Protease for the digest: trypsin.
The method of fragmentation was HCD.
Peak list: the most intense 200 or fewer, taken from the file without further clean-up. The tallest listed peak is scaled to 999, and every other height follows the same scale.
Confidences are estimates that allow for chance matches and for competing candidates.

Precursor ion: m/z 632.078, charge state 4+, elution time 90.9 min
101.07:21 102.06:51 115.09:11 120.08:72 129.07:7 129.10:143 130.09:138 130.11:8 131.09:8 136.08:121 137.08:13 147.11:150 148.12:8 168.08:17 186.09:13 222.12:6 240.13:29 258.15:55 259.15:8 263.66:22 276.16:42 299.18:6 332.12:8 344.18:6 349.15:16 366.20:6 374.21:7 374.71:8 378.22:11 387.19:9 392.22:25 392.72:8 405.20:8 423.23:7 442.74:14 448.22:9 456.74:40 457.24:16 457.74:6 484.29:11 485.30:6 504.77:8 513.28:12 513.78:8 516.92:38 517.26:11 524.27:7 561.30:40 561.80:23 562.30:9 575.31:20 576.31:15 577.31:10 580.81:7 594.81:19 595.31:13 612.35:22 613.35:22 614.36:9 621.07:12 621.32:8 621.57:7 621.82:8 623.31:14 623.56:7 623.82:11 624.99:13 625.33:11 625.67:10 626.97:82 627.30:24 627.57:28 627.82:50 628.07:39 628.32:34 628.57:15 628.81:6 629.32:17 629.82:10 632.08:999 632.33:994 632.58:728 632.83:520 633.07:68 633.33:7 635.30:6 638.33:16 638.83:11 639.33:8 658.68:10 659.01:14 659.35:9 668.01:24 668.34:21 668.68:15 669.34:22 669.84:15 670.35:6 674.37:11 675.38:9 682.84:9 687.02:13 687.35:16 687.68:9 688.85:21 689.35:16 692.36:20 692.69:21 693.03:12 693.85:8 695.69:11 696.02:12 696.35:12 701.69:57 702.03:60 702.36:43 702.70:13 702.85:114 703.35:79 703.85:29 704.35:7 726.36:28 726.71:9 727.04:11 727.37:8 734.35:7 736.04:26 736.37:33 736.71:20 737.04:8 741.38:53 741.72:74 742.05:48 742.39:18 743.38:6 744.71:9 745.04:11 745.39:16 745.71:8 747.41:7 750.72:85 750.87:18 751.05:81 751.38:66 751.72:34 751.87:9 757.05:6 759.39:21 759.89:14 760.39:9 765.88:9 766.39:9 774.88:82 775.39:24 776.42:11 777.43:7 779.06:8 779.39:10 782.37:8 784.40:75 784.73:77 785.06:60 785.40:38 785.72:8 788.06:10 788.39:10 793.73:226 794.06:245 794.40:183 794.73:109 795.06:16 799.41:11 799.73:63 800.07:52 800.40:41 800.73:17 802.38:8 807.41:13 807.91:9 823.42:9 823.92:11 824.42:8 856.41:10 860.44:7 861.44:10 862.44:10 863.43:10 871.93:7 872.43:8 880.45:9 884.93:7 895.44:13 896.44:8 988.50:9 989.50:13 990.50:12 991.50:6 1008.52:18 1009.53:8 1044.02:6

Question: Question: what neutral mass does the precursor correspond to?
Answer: 2524.283 Da, from (m/z − 1.00728) × 4.

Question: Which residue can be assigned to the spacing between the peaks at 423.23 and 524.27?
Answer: The gap comes to 101.04. The residue that fits is threonine (T), residue mass 101.05.

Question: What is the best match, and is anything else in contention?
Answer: AARARQEELYSELQARETFEK (99%)

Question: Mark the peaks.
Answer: parent++++ = 632.08 | parent++++ isotope = 632.33 | parent++++ 2nd isotope = 632.58 | parent++++ 3rd isotope = 632.83 | b20+++ isotope = 794.06 | b20+++ = 793.73 | b20+++ 2nd isotope = 794.40 | y1 = 147.11 | y1-H2O = 129.10 | y1-NH3 = 130.09 | immonium Y = 136.08 | b12++ = 702.85 | b20+++ 3rd isotope = 794.73 | b19+++ = 750.72 | b19+++ isotope = 751.05 | b12++ isotope = 703.35 | immonium F = 120.08 | b19+++ 2nd isotope = 751.38 | b18+++ isotope = 702.03 | b18+++ = 701.69 | y2-H2O = 258.15 | immonium E = 102.06 | parent-NH3++++ = 627.82 | b18+++ 2nd isotope = 702.36 | y2 = 276.16 | b8++ = 456.74 | y9++ = 561.30 | parent-NH3++++ isotope = 628.07 | parent-NH3++++ 2nd isotope = 628.32 | b19+++ 3rd isotope = 751.72 | b12++ 2nd isotope = 703.85 | parent-H2O++++ = 627.57 | b7++ = 392.22 | b17+++ = 668.01 | y9++ isotope = 561.80 | b5++ = 263.66 | y11++ = 669.34 | b17+++ isotope = 668.34 | b13++ = 759.39 | immonium Q = 101.07 | b10++ = 594.81 | y8 = 1008.52 | y12++ = 750.87 | b8++ isotope = 457.24 | b11++ = 638.33 | parent-NH3++++ 3rd isotope = 628.57 | b17+++ 2nd isotope = 668.68 | y11++ isotope = 669.84 | b13++ isotope = 759.89 | b10++ isotope = 595.31 | y13++ = 807.41 | b8-NH3 = 895.44 | immonium Y isotope = 137.08 | b16+++ = 624.99 | b18+++ 3rd isotope = 702.70 | b9++ = 513.28 | b14++ isotope = 823.92 | a2 = 115.09 | b11++ isotope = 638.83 | b16+++ isotope = 625.33 | y7-NH3 = 863.43 | y7-H2O = 862.44 | b13++ 2nd isotope = 760.39 | y7 = 880.45 | b14++ = 823.42 | y13++ isotope = 807.91 | y9++ 2nd isotope = 562.30 | b8-NH3++ = 448.22 | y8 isotope = 1009.53 | y14++ isotope = 872.43 | b7++ isotope = 392.72 | y2-H2O isotope = 259.15 | b11++ 2nd isotope = 639.33 | b8-NH3 isotope = 896.44 | b9-NH3++ = 504.77 | y1-NH3 isotope = 131.09 | b9++ isotope = 513.78 | y1-H2O isotope = 130.11 | b14++ 2nd isotope = 824.42 | y1 isotope = 148.12 | b12-H2O++ = 693.85 | y4 = 524.27 | b12++ 3rd isotope = 704.35 | y14++ = 871.93 | y3 = 423.23 | y8-NH3 = 991.50 | b8++ 2nd isotope = 457.74 | b3 = 299.18 | y11++ 2nd isotope = 670.35

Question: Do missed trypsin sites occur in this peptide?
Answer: Missed cleavage count: 3; located after R3, R5 and R16.

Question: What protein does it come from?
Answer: Plectin (PLEC, Q15149), residues 3353 to 3373.